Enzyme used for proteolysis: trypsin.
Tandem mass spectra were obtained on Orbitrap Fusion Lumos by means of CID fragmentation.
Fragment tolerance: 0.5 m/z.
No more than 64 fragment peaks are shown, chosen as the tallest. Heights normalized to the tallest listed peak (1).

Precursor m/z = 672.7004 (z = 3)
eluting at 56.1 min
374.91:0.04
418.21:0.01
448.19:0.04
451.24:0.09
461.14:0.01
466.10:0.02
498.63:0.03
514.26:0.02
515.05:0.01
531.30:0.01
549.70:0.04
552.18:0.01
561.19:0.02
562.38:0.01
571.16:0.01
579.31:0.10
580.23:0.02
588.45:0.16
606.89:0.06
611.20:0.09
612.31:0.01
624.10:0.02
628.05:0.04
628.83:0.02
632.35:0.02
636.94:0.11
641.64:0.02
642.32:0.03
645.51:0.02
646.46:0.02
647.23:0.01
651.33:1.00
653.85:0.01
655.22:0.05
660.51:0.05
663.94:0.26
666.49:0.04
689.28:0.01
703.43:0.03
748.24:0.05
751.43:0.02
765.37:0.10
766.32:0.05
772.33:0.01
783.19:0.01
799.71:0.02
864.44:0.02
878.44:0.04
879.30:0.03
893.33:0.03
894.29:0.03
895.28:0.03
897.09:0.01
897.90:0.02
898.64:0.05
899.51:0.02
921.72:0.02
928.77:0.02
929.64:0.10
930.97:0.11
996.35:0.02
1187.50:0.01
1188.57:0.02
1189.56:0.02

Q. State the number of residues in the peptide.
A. 12 residues.

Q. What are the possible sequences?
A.
1. [TMTpro]-ILEGM[Oxidation]GVTFHC[Carbamidomethyl]K[TMTpro]: 0.99

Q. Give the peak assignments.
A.
mz,ion
611.20,y2
451.24,y1
748.24,y3
660.51,b3
448.19,y4^2
878.44,y4-NH3
642.32,b3-H2O
703.43,b10^2
498.63,y5^2
864.44,b5
799.71,y11^2
612.31,y2 isotope

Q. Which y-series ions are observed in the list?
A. y1, y2, y3, y4, y5 and y11.